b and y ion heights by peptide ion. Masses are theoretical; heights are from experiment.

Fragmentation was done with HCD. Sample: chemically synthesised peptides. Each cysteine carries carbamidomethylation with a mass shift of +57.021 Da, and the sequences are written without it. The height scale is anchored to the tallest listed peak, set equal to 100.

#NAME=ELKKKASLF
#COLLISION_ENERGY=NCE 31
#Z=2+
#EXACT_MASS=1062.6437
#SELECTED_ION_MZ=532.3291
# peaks
    166.086/100 [y1]
    243.134/10 [b2]
    279.170/35 [y2]
    411.266/58 [y7^2]
    449.790/77 [b8^2]
    467.808/74 [y8^2]
    565.334/45 [y5]
    627.419/6 [b5]
    693.429/94 [y6]
    698.456/10 [b6]
    785.488/13 [b7]
    821.524/94 [y7]
    898.572/13 [b8]
//

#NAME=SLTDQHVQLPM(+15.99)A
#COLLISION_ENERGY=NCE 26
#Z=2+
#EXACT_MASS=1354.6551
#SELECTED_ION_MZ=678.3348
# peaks
    201.123/5 [b2]
    237.090/7 [y2]
    302.171/2 [b3]
    334.143/100 [y3]
    447.227/11 [y4]
    511.767/2 [b9^2]
    560.293/7 [b10^2]
    575.286/1 [y5]
    633.811/6 [b11^2]
    682.315/6 [b6]
    781.384/10 [b7]
    909.442/28 [b8]
    1022.527/79 [b9]
    1054.499/2 [y9]
    1119.579/1 [b10]
    1155.546/5 [y10]
//

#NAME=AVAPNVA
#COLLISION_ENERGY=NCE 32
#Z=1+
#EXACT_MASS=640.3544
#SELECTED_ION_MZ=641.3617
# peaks
    171.113/11 [b2]
    189.123/3 [y2]
    242.150/7 [b3]
    303.166/5 [y3]
    400.219/100 [y4]
    453.246/9 [b5]
    471.256/20 [y5]
    552.314/9 [b6]
//

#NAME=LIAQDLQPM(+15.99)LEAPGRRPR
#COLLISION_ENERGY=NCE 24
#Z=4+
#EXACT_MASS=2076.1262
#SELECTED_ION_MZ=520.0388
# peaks
    227.175/20 [b2]
    298.213/3 [b3]
    369.728/1 [y6^2]
    400.221/2 [y10^3]
    405.246/4 [y7^2]
    426.271/2 [b4]
    432.572/68 [y11^3]
    469.768/5 [y8^2]
    475.258/1 [y12^3]
    512.952/2 [y13^3]
    526.310/10 [y9^2]
    541.298/14 [b5]
    551.295/5 [y14^3]
    593.981/9 [y15^3]
    599.827/3 [y10^2]
    617.660/94 [y16^3]
    648.354/100 [y11^2]
    654.382/9 [b6]
    655.355/7 [y17^3]
    712.383/8 [y12^2]
    768.925/4 [y13^2]
    782.441/6 [b7]
    826.438/12 [y14^2]
//

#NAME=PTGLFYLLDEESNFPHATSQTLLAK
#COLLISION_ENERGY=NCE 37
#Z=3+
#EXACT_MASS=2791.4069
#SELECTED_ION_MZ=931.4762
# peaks
    147.113/53 [y1]
    199.108/34 [b2]
    218.150/53 [y2]
    256.129/100 [b3]
    331.234/24 [y3]
    369.213/37 [b4]
    535.304/13 [y10^2]
    545.366/15 [y5]
    583.830/13 [y11^2]
    679.345/23 [b6]
    760.456/15 [y7]
    792.429/24 [b7]
    861.504/27 [y8]
    932.541/34 [y9]
    1001.000/11 [y18^2]
    1020.540/22 [b9]
    1069.600/29 [y10]
    1166.653/79 [y11]
    1313.721/10 [y12]
    1514.796/9 [y14]
    1887.908/9 [y17]
//

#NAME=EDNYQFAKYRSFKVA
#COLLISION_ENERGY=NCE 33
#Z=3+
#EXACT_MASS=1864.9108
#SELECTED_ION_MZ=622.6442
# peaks
    189.123/90 [y2]
    245.077/72 [b2]
    276.163/9 [y5^2]
    317.218/19 [y3]
    359.120/51 [b3]
    435.745/22 [y7^2]
    499.793/33 [y8^2]
    522.183/22 [b4]
    535.311/48 [y9^2]
    608.846/100 [y10^2]
    672.875/90 [y11^2]
    754.406/76 [y12^2]
    811.428/67 [y13^2]
    839.405/82 [b13^2]
    868.941/34 [y14^2]
    870.483/40 [y7]
    998.578/21 [y8]
    1069.615/30 [y9]
    1216.684/28 [y10]
//

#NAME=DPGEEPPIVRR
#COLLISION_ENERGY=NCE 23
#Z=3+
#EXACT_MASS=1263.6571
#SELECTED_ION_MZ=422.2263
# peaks
    175.119/2 [y1]
    213.087/11 [b2]
    270.108/4 [b3]
    369.243/43 [y6^2]
    399.151/5 [b4]
    433.764/20 [y7^2]
    498.285/15 [y8^2]
    526.796/100 [y9^2]
    528.194/2 [b5]
    575.322/5 [y10^2]
//

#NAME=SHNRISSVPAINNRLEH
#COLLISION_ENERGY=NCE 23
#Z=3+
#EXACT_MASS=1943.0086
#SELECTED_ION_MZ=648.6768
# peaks
    156.077/55 [y1]
    225.098/4 [b2]
    285.119/4 [y2]
    348.183/1 [b6^2]
    391.699/19 [y6^2]
    398.203/1 [y3]
    441.233/37 [b8^2]
    448.241/7 [y7^2]
    483.759/1 [y8^2]
    489.759/10 [b9^2]
    525.278/25 [b10^2]
    532.286/100 [y9^2]
    554.305/2 [y4]
    581.820/13 [y10^2]
    638.841/5 [b12^2]
    668.347/5 [y5]
    773.914/3 [b14^2]
    782.390/25 [y6]
    830.456/11 [b15^2]
    860.466/4 [y15^2]
    881.459/49 [b8]
    894.977/67 [b16^2]
    895.474/59 [y7]
    966.512/6 [y8]
    1049.549/5 [b10]
    1063.564/28 [y9]
//

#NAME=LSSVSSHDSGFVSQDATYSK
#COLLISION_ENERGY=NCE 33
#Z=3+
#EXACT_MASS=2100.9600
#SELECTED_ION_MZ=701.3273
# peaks
    147.113/16 [y1]
    199.108/2 [y3^2]
    201.123/30 [b2]
    234.145/33 [y2]
    397.208/28 [y3]
    498.256/24 [y4]
    569.293/28 [y5]
    684.320/50 [y6]
    771.347/11 [y14^2]
    812.378/20 [y7]
    813.374/16 [b8]
    814.863/4 [y15^2]
    858.379/15 [y16^2]
    899.411/100 [y8]
    900.406/38 [b9]
    951.429/21 [y18^2]
    957.427/29 [b10]
    994.945/18 [y19^2]
    998.479/21 [y9]
    1104.496/46 [b11]
    1202.569/3 [y11]
    1203.564/13 [b12]
    1289.601/9 [y12]
    1290.596/8 [b13]
    1404.628/10 [y13]
//

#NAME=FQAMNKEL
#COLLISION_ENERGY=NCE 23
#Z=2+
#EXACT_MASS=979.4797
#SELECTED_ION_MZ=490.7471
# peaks
    132.102/11 [y1]
    261.145/2 [y2]
    276.134/60 [b2]
    347.171/13 [b3]
    389.239/3 [y3]
    417.213/7 [y7^2]
    425.200/14 [b7^2]
    478.212/2 [b4]
    503.282/6 [y4]
    592.255/2 [b5]
    634.323/16 [y5]
    705.360/100 [y6]
    720.350/3 [b6]
    833.419/5 [y7]
    849.392/15 [b7]
//